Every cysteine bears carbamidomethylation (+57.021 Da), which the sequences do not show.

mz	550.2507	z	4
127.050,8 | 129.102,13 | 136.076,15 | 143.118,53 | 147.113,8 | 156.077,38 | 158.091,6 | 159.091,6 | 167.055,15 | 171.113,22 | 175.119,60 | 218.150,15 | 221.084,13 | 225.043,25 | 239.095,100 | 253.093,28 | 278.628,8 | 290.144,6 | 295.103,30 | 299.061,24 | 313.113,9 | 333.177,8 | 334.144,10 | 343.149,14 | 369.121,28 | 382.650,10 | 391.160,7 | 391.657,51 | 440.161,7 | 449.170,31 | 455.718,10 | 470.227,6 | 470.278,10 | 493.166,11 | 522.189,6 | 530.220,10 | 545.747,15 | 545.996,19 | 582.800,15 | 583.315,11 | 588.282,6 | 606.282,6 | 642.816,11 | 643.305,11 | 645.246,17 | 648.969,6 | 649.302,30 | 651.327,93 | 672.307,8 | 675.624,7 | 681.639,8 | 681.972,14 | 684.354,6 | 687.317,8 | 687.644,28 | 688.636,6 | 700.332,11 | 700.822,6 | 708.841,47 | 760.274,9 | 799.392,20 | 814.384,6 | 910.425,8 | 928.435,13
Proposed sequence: HN[Deamidated]ERQ[Deamidated]DDHGYISREFHR
Probability correct: 0.95
Also possible: n/a
Molecular formula: C92H132N32O32
Precursor error: +2.3 ppm
Explained intensity: 44%
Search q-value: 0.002
Protein's organism: Homo sapiens
Residues the ladder does not order: R4-Q5, G9-H16
Assigned peaks:
651.327,y10²⁺
175.119,y1
391.657,b6²⁺
708.841,y11²⁺
449.170,b7²⁺
649.302,y15³⁺
687.644,y16³⁺
253.093,b2
545.996,precursor-NH3⁴⁺
136.076,imm(Y)
582.800,y9²⁺
545.747,precursor-H2O⁴⁺
642.816,y10-NH3²⁺
700.332,y11-NH3²⁺
530.220,internal-N[Deamidated]ERQ[Deamidated]
334.144,b5²⁺
382.650,b6-H2O²⁺
127.050,b2²⁺
440.161,b7-H2O²⁺
158.091,y1-NH3
606.282,y14³⁺

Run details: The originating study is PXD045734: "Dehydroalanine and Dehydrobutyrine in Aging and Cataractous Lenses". Sample organism: Homo sapiens. Recorded for this sample: material: lens fiber cells; extract: urea-insoluble fraction; lens region: inner nucleus. Cleaved with trypsin. Note that the data were acquired on Q Exactive with HCD fragmentation.